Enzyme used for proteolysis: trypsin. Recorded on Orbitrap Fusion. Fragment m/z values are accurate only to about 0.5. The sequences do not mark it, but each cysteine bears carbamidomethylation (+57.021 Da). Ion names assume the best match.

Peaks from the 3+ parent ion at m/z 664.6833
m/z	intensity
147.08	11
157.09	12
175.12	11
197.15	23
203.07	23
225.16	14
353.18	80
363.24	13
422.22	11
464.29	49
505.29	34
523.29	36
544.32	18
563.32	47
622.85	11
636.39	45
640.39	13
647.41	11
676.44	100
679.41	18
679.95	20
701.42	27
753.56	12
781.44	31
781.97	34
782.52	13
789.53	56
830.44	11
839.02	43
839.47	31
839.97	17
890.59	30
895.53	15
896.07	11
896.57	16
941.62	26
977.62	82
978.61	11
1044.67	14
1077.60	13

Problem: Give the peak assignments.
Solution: 147.08 -> y1+; 505.29 -> y5+; 701.42 -> y7+; 1044.67 -> y10+; 523.29 -> y10++; 622.85 -> y12++; 679.41 -> y13++; 781.44 -> y15++; 839.02 -> y16++; 895.53 -> y17++; 203.07 -> b2+; 175.12 -> a2+

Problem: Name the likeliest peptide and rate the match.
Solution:
  SDLDGFIEASQKPVTGTVK (prob. 99%)